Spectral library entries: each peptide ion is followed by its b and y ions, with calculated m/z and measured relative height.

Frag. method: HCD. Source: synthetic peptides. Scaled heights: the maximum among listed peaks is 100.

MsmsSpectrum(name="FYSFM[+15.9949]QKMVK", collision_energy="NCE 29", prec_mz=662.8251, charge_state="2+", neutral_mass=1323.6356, mz_values=[147.113, 246.181, 311.139, 377.222, 507.759, 589.291, 633.375, 927.479, 1014.511], intensity_values=[48, 15, 35, 14, 68, 44, 11, 16, 100], ion=["y1", "y2", "b2", "y3", "y8^2", "y9^2", "y5", "y7", "y8"])

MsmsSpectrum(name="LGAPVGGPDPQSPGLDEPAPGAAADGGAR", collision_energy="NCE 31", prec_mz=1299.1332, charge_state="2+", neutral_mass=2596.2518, mz_values=[171.113, 175.119, 242.150, 246.156, 303.178, 339.203, 360.199, 438.271, 475.226, 495.293, 546.263, 552.314, 617.300, 649.367, 688.337, 745.359, 761.368, 764.394, 804.884, 842.411, 861.446, 913.449, 917.440, 989.505, 1010.501, 1023.480, 1051.990, 1076.537, 1080.501, 1139.544, 1173.590, 1178.562, 1214.080, 1230.611, 1242.591, 1254.571, 1343.695, 1367.655, 1424.676, 1458.722, 1521.729, 1587.765, 1608.761, 1736.820, 1755.855, 1833.873, 1948.900], intensity_values=[3, 13, 6, 3, 5, 9, 100, 15, 27, 12, 20, 14, 20, 1, 7, 5, 6, 43, 3, 90, 2, 6, 22, 12, 64, 7, 8, 18, 12, 36, 2, 19, 4, 1, 1, 15, 3, 4, 7, 3, 58, 3, 18, 1, 2, 24, 1], ion=["b2", "y1", "b3", "y2", "y3", "b4", "y4", "b5", "y5", "b6", "y6", "b7", "y7", "b8", "y8", "y9", "y17^2", "b9", "y18^2", "y10", "b10", "y11", "y20^2", "b11", "y12", "y22^2", "y23^2", "b12", "y24^2", "y13", "b13", "y26^2", "y27^2", "b14", "y28^2", "y14", "b15", "y15", "y16", "b16", "y17", "b17", "y18", "y19", "b19", "y20", "y21"])

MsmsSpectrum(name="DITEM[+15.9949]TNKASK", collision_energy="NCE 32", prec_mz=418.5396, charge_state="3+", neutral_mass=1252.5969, mz_values=[147.113, 229.118, 234.145, 305.182, 398.205, 433.277, 462.726, 513.250, 547.320, 648.367, 795.403], intensity_values=[91, 52, 75, 33, 47, 26, 20, 100, 37, 72, 92], ion=["y1", "b2", "y2", "y3", "y7^2", "y4", "y8^2", "y9^2", "y5", "y6", "y7"])

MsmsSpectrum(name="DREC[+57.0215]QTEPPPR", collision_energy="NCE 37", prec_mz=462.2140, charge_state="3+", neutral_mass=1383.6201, mz_values=[175.119, 185.116, 233.642, 272.135, 272.172, 281.108, 369.224, 395.661, 401.178, 466.277, 561.209, 689.267, 696.367, 790.315, 919.357], intensity_values=[9, 2, 14, 6, 11, 2, 27, 1, 9, 100, 14, 12, 3, 6, 3], ion=["y1", "y3^2", "y4^2", "b2", "y2", "b4^2", "y3", "b6^2", "b3", "y4", "b4", "b5", "y6", "b6", "b7"])